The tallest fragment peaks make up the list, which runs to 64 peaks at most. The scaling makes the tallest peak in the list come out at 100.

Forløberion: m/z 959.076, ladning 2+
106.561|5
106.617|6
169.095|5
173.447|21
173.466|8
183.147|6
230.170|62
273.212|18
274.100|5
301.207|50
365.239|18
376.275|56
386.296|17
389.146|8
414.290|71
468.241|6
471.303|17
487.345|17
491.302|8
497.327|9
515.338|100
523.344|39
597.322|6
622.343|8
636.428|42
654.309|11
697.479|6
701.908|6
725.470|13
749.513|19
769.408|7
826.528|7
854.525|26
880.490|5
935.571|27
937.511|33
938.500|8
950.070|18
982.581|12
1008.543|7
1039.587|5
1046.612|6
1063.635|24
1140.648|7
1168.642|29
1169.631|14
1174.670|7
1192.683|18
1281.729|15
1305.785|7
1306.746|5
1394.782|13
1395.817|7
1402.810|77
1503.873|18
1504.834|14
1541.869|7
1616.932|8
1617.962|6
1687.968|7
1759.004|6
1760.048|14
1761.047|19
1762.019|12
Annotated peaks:
376.275,y1
523.344,y2
636.428,y3
749.513,y4
935.571,y6
1063.635,y7
1192.683,y8
1305.785,y9
1402.810,y10
701.908,y10 2+
1503.873,y11
1616.932,y12
301.207,b1
414.290,b2
515.338,b3
725.470,b5
854.525,b6
982.581,b7
1039.587,b8
1168.642,b9
1281.729,b10
1394.782,b11
1541.869,b12
1046.612,y7-NH3
1174.670,y8-H2O
497.327,b3-H2O
273.212,a1
386.296,a2
487.345,a3
697.479,a5
826.528,a6
1140.648,a9
950.070,p-H2O 2+
654.309,internal PLEQGE
230.170,cleaved tag
Peptide: (tmt)-ALTPLEQGEILFK(tmt) (prob. 99%)
PTMs: a TMT 6/10/11-plex tag on the N-terminus and a TMT 6/10/11-plex tag on K13; Formula: C84[13C]8H151N17[15N]2O24; Calculated mass: 1916.1388 Da; Matched intensity: 75%; Bonds covered: 12 of 12; Measured neutral mass: 1916.137 Da

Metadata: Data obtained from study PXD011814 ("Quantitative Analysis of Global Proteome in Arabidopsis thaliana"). Derived from Arabidopsis thaliana. Sample details: material: seedling. The sample was digested using trypsin. Note that the data were acquired on Q Exactive with HCD fragmentation.